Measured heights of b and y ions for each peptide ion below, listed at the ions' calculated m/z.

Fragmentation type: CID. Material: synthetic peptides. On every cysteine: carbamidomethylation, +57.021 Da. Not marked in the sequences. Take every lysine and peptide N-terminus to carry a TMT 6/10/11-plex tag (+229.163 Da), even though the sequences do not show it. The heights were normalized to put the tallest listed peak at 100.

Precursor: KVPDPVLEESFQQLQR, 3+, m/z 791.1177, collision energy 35
294.218 2 b1^2+
343.752 4 b2^2+
416.262 1 y3
449.792 100 b4^2+
544.320 2 y4
547.852 5 b6^2+
587.428 2 b1
604.394 7 b7^2+
668.916 5 b8^2+
672.379 2 y5
686.497 2 b2
733.437 7 b9^2+
737.388 2 y12^2+
776.953 4 b10^2+
819.447 3 y6
898.576 4 b4
906.479 5 y7
914.516 2 b12^2+
978.546 3 b13^2+
1035.522 6 y8
1094.697 1 b6
1099.117 5 b15^2+
1164.564 3 y9
1277.648 3 y10
1473.770 34 y12

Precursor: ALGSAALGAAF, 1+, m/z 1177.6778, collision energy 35
414.291 6 b2
471.313 7 b3
558.345 17 b4
629.382 35 b5
700.419 70 b6
813.503 68 b7
870.525 58 b8
877.478 2 y10
941.562 100 b9
1012.599 95 b10

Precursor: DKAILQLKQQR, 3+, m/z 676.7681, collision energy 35
303.178 5 y2
345.197 27 b1
351.731 7 b2^2+
387.250 24 b3^2+
431.236 7 y3
443.792 46 b4^2+
451.293 7 y5^2+
500.334 27 b5^2+
515.322 10 y6^2+
564.363 59 b6^2+
571.864 12 y7^2+
620.905 15 b7^2+
628.406 10 y8^2+
663.925 7 y9^2+
702.455 7 b2
773.492 10 b3
788.494 17 y4
799.534 20 b8^2+
842.554 73 y10^2+
863.563 27 b9^2+
886.576 15 b4
901.578 15 y5
927.593 100 b10^2+
999.660 10 b5
1029.637 12 y6
1127.719 7 b6
1142.721 15 y7
1240.803 2 b7
1255.805 2 y8
1326.842 5 y9

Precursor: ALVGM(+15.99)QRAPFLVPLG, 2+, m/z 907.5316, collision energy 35
286.176 5 y3
301.207 2 b1
385.245 1 y4
414.291 4 b2
513.360 5 b3
570.381 1 b4
645.397 1 y6
658.871 7 b10^2+
715.413 39 b11^2+
717.417 1 b5
742.450 2 y7
764.947 100 b12^2+
813.487 5 y8
845.475 1 b6
870.016 11 b14^2+
969.588 1 y9
1001.576 1 b7
1072.614 3 b8
1301.703 4 y12
1400.772 2 y13
1429.819 3 b11
1513.856 1 y14
1528.887 17 b12

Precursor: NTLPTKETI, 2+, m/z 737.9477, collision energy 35
344.213 14 b1
445.261 30 b2
515.821 3 y7^2+
557.355 12 b6^2+
558.345 50 b3
566.345 1 y8^2+
621.877 42 b7^2+
655.398 2 b4
672.400 46 b8^2+
719.450 6 y4
756.445 2 b5
820.498 3 y5
917.551 100 y6
1030.635 18 y7
1113.703 2 b6
1131.682 14 y8

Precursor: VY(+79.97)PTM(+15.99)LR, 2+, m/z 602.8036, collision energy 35
175.119 12 y1
288.203 30 y2
329.239 16 b1
435.238 8 y3
438.688 1 y6^2+
536.286 11 y4
572.268 100 b2
633.339 16 y5
669.321 2 b3
770.369 12 b4
876.369 19 y6
917.404 29 b5
1030.488 33 b6

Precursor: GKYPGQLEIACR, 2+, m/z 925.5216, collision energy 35
287.192 3 b1
335.150 1 y2
406.187 6 y3
473.742 21 y8^2+
519.271 33 y4
545.326 21 b6^2+
601.869 19 b7^2+
644.450 43 b2
648.313 9 y5
666.390 91 b8^2+
722.932 45 b9^2+
758.450 38 b10^2+
761.397 11 y6
782.429 13 y11^2+
807.513 64 b3
838.466 22 b11^2+
889.456 8 y7
904.566 9 b4
946.477 8 y8
961.587 6 b5
1043.530 100 y9
1089.646 13 b6
1202.730 12 b7
1206.594 38 y10
1331.772 49 b8
1444.856 15 b9
1515.894 8 b10
1563.851 1 y11
1675.924 9 b11

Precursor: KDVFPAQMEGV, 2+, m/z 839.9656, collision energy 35
435.191 2 y4
523.326 7 b5^2+
558.845 15 b6^2+
563.249 2 y5
587.428 7 b1
622.874 79 b7^2+
634.286 2 y6
688.394 39 b8^2+
702.455 33 b2
731.339 37 y7
752.915 100 b9^2+
781.426 46 b10^2+
801.523 26 b3
878.408 8 y8
948.592 74 b4
977.476 5 y9
1045.645 2 b5
1116.682 14 b6
1244.740 13 b7
1375.781 2 b8
1504.823 1 b9